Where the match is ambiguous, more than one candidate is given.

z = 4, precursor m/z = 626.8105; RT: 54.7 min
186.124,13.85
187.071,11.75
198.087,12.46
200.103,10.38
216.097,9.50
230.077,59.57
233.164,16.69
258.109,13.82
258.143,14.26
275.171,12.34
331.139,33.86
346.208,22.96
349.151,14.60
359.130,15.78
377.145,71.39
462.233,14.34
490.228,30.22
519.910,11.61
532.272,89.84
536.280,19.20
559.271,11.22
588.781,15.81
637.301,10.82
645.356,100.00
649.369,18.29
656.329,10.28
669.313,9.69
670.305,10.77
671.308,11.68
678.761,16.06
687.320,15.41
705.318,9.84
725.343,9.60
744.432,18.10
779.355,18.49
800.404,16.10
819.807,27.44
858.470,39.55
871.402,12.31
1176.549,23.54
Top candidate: N[Deamidated]GFIQSLKDDPSQSNNLLGEAQK, possible
Neutral mass: 2503.213 Da
Fragment assignments: 275.171 -> y2; 346.208 -> y3; 532.272 -> y5; 645.356 -> y6; 258.143 -> y2-NH3; 258.109 -> int. GEA

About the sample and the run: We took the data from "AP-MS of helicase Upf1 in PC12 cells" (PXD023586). Affinity purification mass spectrometry identified proteins co-immunoprecipitating with the RNA helicase Upf1 in rat PC12 cells, to find partners with endonuclease activity involved in 3' UTR cleavage of axonal transcripts. Each run holds a Upf1 IP (heavy 18O) mixed with a control IgG IP (light 16O). Cells were naive or NGF-differentiated, with three biological IP replicates and two injections each. Recorded for this sample: organism: Rattus norvegicus; strain: PC12; material: cells; treatment: none (naive); extract: immunoprecipitate, on-bead tryptic digest; mixed pair: Upf1 IP (heavy 18O) and IgG control IP (light 16O). Digestion was done with trypsin. Instrument and fragmentation method: Q Exactive, HCD.